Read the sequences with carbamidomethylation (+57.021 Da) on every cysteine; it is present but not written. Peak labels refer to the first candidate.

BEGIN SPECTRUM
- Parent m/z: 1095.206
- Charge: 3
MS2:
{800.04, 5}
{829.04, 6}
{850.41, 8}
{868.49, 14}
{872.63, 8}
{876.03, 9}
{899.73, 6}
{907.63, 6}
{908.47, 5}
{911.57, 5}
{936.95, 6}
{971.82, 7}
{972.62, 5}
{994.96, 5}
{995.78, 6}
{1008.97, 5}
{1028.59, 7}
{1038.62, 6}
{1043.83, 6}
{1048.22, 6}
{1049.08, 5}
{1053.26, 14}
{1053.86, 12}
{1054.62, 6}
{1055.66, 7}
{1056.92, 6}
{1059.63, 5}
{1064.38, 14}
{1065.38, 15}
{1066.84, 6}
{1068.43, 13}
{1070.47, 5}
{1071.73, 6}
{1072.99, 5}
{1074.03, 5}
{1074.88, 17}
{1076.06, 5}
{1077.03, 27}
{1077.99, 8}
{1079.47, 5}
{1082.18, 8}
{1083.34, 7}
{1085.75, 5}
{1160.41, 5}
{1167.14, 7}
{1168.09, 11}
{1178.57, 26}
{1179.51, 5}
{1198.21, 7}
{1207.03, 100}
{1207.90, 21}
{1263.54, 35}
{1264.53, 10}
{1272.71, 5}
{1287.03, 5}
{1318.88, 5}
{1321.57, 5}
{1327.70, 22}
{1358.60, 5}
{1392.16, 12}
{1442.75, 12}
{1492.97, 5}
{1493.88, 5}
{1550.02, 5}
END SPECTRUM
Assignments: 1207.03 y23 2+, 1263.54 y24 2+, 1178.57 y22 2+, 1053.26 y20 2+, 1392.16 y26 2+, 872.63 b16 2+ or b8, 850.41 y17 2+, 907.63 y18 2+, 1492.97 y28 2+
Shortlist:
1) DALTTEQLGYSYQDTGNAWASARPTIVAGAR (confidence 0.90)
Modifications: none | Explained intensity: 33% | Cleavages seen: 8 of 30 | Source protein: Tyrosinase copper-binding domain-containing protein (SELMODRAFT_164684, D8QTP9) | Location: 415-445 | Organism: Selaginella moellendorffii | Observed mass: 3282.596 Da | Residues whose order the peaks leave open: D1-L3, E6-Q7, Y10-S11, Y12-Q13, T15-R31

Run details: Source organism: Selaginella moellendorffii. Protein digestion was performed with trypsin. The instrument was Orbitrap Fusion Lumos. Fragments were measured at unit resolution, so match them within 0.5 m/z.